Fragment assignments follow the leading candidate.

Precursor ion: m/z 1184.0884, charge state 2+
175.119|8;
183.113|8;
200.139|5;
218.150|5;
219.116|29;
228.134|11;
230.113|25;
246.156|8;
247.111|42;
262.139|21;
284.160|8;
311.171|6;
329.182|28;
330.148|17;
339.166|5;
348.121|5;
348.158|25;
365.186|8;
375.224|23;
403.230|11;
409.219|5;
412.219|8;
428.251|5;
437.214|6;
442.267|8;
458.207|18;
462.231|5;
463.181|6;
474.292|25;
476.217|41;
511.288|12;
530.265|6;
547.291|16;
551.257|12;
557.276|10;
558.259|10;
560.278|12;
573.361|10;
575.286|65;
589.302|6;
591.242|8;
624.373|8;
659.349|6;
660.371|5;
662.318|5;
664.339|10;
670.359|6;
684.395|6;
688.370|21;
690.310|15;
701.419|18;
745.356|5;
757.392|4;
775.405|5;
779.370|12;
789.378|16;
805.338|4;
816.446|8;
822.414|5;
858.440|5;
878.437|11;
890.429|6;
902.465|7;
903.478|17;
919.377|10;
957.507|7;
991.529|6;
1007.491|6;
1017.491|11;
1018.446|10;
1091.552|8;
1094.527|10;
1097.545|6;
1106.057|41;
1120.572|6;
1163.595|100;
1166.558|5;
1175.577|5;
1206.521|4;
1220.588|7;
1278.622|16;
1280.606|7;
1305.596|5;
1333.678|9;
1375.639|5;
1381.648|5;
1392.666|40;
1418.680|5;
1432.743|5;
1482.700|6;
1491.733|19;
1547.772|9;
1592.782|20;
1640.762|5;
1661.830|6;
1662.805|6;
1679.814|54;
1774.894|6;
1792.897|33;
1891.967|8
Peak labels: 262.14: y2 | 375.22: y3 | 474.29: y4 | 573.36: y5 | 701.42: y6 | 816.45: y7 | 903.48: y8 | 1163.60: y10 | 1278.62: y11 | 1392.67: y12 | 1491.73: y13 | 1592.78: y14 | 1679.81: y15 | 1792.90: y16 | 1891.97: y17 | 247.11: b2 | 348.16: b3 | 476.22: b4 | 575.29: b5 | 688.37: b6 | 775.41: b7 | 684.40: y6-17 | 1375.64: y12-17 | 1774.89: y16-18 | 183.11: b2-64 | 284.16: b3-64 | 330.15: b3-18 | 412.22: b4-64 | 458.21: b4-18 | 511.29: b5-64 | 557.28: b5-18 | 558.26: b5-17 | 624.37: b6-64 | 670.36: b6-18 | 757.39: b7-18 | 858.44: b8-18 | 957.51: b9-18 | 219.12: a2 | 547.29: a5 | 660.37: a6 | 1175.58: parent-17(2+) | 200.14: QV-28 internal | 228.13: QV internal | 230.11: TQ internal | 311.17: VTQ-18 internal | 329.18: VTQ internal | 428.25: VTQV internal | 442.27: TQVI internal | 463.18: DPYS internal | 591.24: PYSDQ internal | 690.31: PYSDQV internal
Best candidate: M(ox)VTQVISTVNDPYSDQVVIDK
Confidence: 99%
Modifications: oxidation on M1
Molecular formula: C102H167N25O37S
Precursor error: -2.2 ppm
Bond coverage: 17 of 20
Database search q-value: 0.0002

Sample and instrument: Proteins were cut into peptides with trypsin. Measured on Q Exactive HF (HCD).